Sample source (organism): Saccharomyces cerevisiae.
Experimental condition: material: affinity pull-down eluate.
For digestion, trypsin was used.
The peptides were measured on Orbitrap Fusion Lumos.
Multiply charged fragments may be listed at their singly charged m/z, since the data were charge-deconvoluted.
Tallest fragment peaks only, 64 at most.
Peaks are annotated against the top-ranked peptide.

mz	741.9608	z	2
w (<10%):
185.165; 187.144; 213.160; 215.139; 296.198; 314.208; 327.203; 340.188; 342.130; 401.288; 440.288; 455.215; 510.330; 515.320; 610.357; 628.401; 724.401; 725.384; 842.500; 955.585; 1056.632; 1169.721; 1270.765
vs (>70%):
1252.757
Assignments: 515.320 [y5] | 628.401 [y6 +L] | 842.500 [y8 +VD] | 955.585 [y9 +L] | 1056.632 [y10 +T] | 1169.721 [y11 +L] | 1270.765 [y12 +T] | 213.160 [b2 +VL] | 314.208 [b3 +T] | 1252.757 [y12-H2O] | 296.198 [b3-H2O] | 510.330 [b5-H2O] | 185.165 [a2] | 187.144 [internal-LT-CO] | 215.139 [internal-LT]
Interpretation: VLTLTLVDLPGLTK
Match probability: 99%
Other candidates: -
Calculated mass: 1481.9069 Da
Error: +0.1 ppm
Explained intensity: 88%
Bonds covered: 7 of 13
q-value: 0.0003
Protein match: Vacuolar protein sorting-associated protein 1 (VPS1, P21576)
Protein's organism: Saccharomyces cerevisiae
Peptide ends: one end was not made by the enzyme